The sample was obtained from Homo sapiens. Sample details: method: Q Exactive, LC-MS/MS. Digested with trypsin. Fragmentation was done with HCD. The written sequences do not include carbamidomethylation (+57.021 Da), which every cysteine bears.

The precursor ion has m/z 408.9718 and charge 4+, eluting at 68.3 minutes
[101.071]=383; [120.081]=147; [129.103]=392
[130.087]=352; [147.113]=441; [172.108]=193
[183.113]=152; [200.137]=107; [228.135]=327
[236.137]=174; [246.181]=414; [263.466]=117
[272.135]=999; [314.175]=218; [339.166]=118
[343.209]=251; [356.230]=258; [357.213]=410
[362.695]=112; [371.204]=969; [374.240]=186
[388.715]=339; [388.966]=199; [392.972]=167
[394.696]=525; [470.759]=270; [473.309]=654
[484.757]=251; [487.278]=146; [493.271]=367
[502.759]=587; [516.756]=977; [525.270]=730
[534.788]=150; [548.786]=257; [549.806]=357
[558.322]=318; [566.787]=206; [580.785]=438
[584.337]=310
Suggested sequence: RDVM(+15.99)NRPFQVQVK
Estimated confidence: very strong, 99%
Competing matches: none found
Chemical formula: C70H117N23O20S; Calculated mass: 1631.8566 Da; Matched intensity: 67%; Organism: Homo sapiens
Marked peaks:
[101.071]=383 imm Q; [120.081]=147 imm F; [129.103]=392 y1-H2O
[130.087]=352 y1-NH3; [147.113]=441 y1; [172.108]=193 unknown
[183.113]=152 unknown; [200.137]=107 unknown; [228.135]=327 QV internal
[236.137]=174 unknown; [246.181]=414 y2; [263.466]=117 b6+++
[272.135]=999 b2; [314.175]=218 unknown; [339.166]=118 unknown
[343.209]=251 a3; [356.230]=258 y3-H2O; [357.213]=410 y3-NH3
[362.695]=112 unknown; [371.204]=969 b3; [374.240]=186 y3
[388.715]=339 unknown; [388.966]=199 unknown; [392.972]=167 precursor-CH4SO++++
[394.696]=525 b6++; [470.759]=270 unknown; [473.309]=654 y4
[484.757]=251 unknown; [487.278]=146 unknown; [493.271]=367 unknown
[502.759]=587 unknown; [516.756]=977 b8++; [525.270]=730 unknown
[534.788]=150 unknown; [548.786]=257 unknown; [549.806]=357 y9-NH3++
[558.322]=318 y9++; [566.787]=206 unknown; [580.785]=438 b9++
[584.337]=310 y5-NH3